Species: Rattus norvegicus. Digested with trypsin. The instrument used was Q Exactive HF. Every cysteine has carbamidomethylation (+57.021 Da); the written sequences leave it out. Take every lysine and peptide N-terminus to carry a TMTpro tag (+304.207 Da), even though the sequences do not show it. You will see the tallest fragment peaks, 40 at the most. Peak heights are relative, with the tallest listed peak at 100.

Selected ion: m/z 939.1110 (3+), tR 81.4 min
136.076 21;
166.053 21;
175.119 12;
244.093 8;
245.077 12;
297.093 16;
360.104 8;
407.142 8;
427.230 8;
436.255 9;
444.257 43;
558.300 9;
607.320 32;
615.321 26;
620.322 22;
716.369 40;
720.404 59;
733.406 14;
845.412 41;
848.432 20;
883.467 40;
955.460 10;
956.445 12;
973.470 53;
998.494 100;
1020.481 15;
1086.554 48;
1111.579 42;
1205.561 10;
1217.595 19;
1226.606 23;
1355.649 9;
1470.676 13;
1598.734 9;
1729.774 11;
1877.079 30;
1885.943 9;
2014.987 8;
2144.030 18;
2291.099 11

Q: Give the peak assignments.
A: 175.119 -> y_1 +R | 444.257 -> y_4 +PAT | 558.300 -> y_5 +N | 615.321 -> y_6 +G | 716.369 -> y_7 +T | 845.412 -> y_8 +E | 973.470 -> y_9 +Q | 1086.554 -> y_10 +L | 1217.595 -> y_11 +M | 436.255 -> b_1 +M | 607.320 -> b_3 +GN | 720.404 -> b_4 +L | 883.467 -> b_5 +Y | 998.494 -> b_6 +D | 1111.579 -> b_7 +I | 1226.606 -> b_8 +D | 1355.649 -> b_9 +E | 1470.676 -> b_10 +D | 1598.734 -> b_11 +Q | 1729.774 -> b_12 +M | 427.230 -> y_4-NH3 | 955.460 -> y_9-H2O | 956.445 -> y_9-NH3 | 244.093 -> internal DQ | 245.077 -> internal DE | 360.104 -> internal DED | 136.076 -> imm Y

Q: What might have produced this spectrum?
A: MGNLYDIDEDQMLQETGNPATR, probability 99%

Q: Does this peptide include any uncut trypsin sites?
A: No missed cleavages.

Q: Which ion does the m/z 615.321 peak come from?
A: mz=615.321; ion=y_6; description=the last 6 residues (GNPATR), charge 1+

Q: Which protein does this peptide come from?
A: Glutamate receptor ionotropic, NMDA 2A (Grin2a, Q00959), residues 1242 to 1263.

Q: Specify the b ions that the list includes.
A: b1, b3, b4, b5, b6, b7, b8, b9, b10, b11 and b12.